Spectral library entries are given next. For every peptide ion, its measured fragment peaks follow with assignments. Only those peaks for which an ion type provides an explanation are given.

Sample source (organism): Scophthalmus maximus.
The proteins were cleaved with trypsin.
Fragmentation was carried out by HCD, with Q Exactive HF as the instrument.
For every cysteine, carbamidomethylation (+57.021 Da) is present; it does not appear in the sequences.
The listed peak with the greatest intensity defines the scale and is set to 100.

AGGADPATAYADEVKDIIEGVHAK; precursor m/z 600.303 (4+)
110.071=18 (imm. H)
129.066=64 (b2)
129.102=38 (y1-H2O)
130.086=15 (y1-NH3)
136.076=100 (imm. Y)
141.102=16 (internal-PA-CO)
147.113=45 (y1)
169.097=18 (internal-PA)
186.087=49 (b3)
201.123=46 (y2-NH3)
207.113=27 (internal-AY-CO)
229.128=18 (a4)
235.107=23 (internal-AY)
244.094=21 (internal-GAD)
257.125=16 (b4)
301.114=34 (internal-GGAD)
354.139=14 (b5-H2O)
355.208=29 (y3)
372.151=47 (b5)
469.204=19 (b6)
511.299=40 (y5)
540.240=30 (b7)
555.325=12 (y10++)
640.342=53 (y6)
669.374=14 (y12++)
676.356=46 (y19+++)
712.327=33 (b9)
726.888=48 (y13++)
753.420=30 (y7)
762.406=67 (y14++)
843.938=77 (y15++)
879.459=46 (y16++)
879.956=55 (y16++ isotope)
929.983=72 (y17++)
965.497=27 (y18++)
981.531=31 (y9)
1005.021=16 (y19-H2O++)
1014.028=30 (y19++)
1109.630=21 (y10)
Estimated probability: 99%

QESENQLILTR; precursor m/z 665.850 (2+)
175.119=28 (y1)
230.114=23 (a2)
240.098=12 (b2-H2O)
258.109=12 (b2)
276.167=15 (y2)
389.251=38 (y3)
502.336=25 (y4)
615.420=26 (y5)
656.847=100 (precursor-H2O++)
699.254=11 (b6-NH3)
743.484=13 (y6)
857.526=22 (y7)
986.556=9 (y8)
1073.596=44 (y9)
1202.637=8 (y10)
Estimated probability: 99%

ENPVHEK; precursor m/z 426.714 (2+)
110.071=14 (imm. H)
129.102=16 (y1-H2O)
130.086=4 (y1-NH3)
147.113=8 (y1)
169.133=9 (internal-PV-CO)
197.130=2 (internal-PV)
216.098=11 (a2)
226.082=44 (b2-H2O)
237.134=2 (internal-VH)
244.093=16 (b2)
258.145=8 (y2-H2O)
267.109=11 (internal-HE)
276.155=10 (y2)
296.167=10 (y5-H2O++)
305.171=54 (y5++)
323.135=5 (b3-H2O)
334.189=7 (internal-PVH)
353.679=6 (y6-NH3++)
362.193=4 (y6++)
395.204=8 (y3-H2O)
413.215=38 (y3)
417.710=41 (precursor-H2O++)
463.230=10 (internal-PVHE)
512.283=14 (y4)
559.262=4 (b5-H2O)
591.322=6 (y5-H2O)
609.336=100 (y5)
688.311=3 (b6-H2O)
723.374=5 (y6)
Estimated probability: 99%

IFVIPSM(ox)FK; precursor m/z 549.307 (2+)
120.081=69 (imm. F)
129.103=7 (y1-H2O)
147.113=4 (y1)
233.165=67 (a2)
261.160=80 (b2)
313.156=6 (y5++)
332.129=4 (internal-PSM(ox))
360.228=26 (b3)
441.216=4 (y3)
479.199=5 (internal-PSM(ox)F)
528.252=5 (y4)
561.303=41 (y5-CH4SO)
607.292=6 (y5-H2O)
625.301=100 (y5)
674.389=13 (y6-CH4SO)
738.386=28 (y6)
773.457=18 (y7-CH4SO)
837.452=34 (y7)
920.520=5 (y8-CH4SO)
984.519=9 (y8)
Estimated probability: 99%